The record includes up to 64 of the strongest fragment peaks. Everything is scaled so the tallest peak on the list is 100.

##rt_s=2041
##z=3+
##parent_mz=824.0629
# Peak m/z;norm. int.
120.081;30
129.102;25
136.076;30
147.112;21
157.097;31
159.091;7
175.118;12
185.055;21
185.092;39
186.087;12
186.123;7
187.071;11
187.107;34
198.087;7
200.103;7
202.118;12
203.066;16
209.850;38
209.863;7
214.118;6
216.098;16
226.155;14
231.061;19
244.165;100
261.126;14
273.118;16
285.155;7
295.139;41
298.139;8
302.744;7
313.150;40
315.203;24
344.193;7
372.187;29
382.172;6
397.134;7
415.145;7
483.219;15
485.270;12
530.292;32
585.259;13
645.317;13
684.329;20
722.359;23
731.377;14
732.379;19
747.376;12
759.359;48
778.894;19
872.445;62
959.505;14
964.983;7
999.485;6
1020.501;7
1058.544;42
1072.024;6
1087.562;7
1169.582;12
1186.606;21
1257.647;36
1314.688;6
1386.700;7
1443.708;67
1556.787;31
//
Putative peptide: DDPSQSANVLGEAQK[+58.0055]LNDSQAPK [75%]
Neutral mass: 2469.167 Da
Peaks accounted for:
129.102 y1-H2O
147.112 y1
157.097 int(PS-CO)
185.092 int(PS)
186.087 int(AN)
186.123 int(NV-CO)
187.071 int(GE)
198.087 int(SQ-H2O)
200.103 int(AQ)
203.066 a2
214.118 int(NV)
216.098 int(SQ)
226.155 y2-H2O
231.061 b2
244.165 y2
273.118 int(SAN)
285.155 int(ANV)
295.139 int(PSQ-H2O)
313.150 int(PSQ)
315.203 y3
372.187 int(SANV)
397.134 b4-H2O
415.145 b4
530.292 y5
585.259 int(PSQSAN)
645.317 y6
722.359 y13++
747.376 y21+++
759.359 y7
778.894 y14++
872.445 y8
1058.544 y9
1072.024 y20++
1169.582 y10-NH3
1186.606 y10
1257.647 y11
1386.700 y12
1443.708 y13
1556.787 y14

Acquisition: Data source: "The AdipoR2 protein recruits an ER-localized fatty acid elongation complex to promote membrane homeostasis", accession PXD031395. Species in the dataset: Caenorhabditis elegans and Homo sapiens. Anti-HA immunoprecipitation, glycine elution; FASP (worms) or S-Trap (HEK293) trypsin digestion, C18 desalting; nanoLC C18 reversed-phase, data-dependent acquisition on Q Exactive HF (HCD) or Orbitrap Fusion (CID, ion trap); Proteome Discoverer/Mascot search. Conditions of this sample: strain: HEK293; material: cells; extract: anti-HA immunoprecipitate; method: Q Exactive HF, HCD. The proteins had been digested by trypsin. Precursors were fragmented using HCD.